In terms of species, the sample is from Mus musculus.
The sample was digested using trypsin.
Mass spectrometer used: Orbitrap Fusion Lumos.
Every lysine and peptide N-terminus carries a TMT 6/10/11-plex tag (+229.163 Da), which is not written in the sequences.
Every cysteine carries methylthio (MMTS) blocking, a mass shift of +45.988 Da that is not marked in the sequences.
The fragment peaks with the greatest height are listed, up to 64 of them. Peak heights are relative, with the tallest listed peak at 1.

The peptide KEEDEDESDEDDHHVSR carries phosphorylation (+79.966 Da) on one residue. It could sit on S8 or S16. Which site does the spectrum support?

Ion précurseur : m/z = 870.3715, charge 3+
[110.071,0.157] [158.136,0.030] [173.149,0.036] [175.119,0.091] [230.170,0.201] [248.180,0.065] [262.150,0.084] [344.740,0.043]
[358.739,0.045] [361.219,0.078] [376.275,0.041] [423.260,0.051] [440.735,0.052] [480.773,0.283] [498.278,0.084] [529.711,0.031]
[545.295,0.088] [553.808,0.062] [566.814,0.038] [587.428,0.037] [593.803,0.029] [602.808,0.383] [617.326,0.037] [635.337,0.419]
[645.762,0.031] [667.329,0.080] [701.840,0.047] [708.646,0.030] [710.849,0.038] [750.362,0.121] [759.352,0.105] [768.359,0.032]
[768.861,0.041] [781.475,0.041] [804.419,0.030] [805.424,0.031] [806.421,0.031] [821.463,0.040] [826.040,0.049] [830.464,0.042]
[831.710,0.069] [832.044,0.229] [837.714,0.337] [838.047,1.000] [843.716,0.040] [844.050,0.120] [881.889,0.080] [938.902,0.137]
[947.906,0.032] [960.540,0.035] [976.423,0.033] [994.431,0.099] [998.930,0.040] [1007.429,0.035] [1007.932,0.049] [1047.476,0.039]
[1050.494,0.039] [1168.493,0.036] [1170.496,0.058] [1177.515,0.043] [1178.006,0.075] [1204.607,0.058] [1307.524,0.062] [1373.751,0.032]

ion(s): y5 at 635.337, y6 at 750.362 and y8 at 994.431 | fits: S8 | does not fit: S16. Answer: S8 (KEEDEDES(ph)DEDDHHVSR).

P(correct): 99%
Peaks accounted for:
ion	m/z
y5	635.34
b6^2	602.81
precursor-H3PO4^3	837.71
b4^2	480.77
whole tag	230.17
H immonium	110.07
b12-H3PO4^2	938.90
y6	750.36
b9-H3PO4^2	759.35
y8	994.43
y1	175.12
b5^2	545.30
y4	498.28
y2	262.15
b7^2	667.33
y3	361.22
y11-H3PO4	1307.52
b6	1204.61
b3^2	423.26
b13-H3PO4^2 M+1	1007.93
b8-H3PO4^2	701.84
b2^2	358.74
b1	587.43
y5-H2O	617.33
b4	960.54
b13-H3PO4^2	1007.43
y8-H2O	976.42
b6-H2O^2	593.80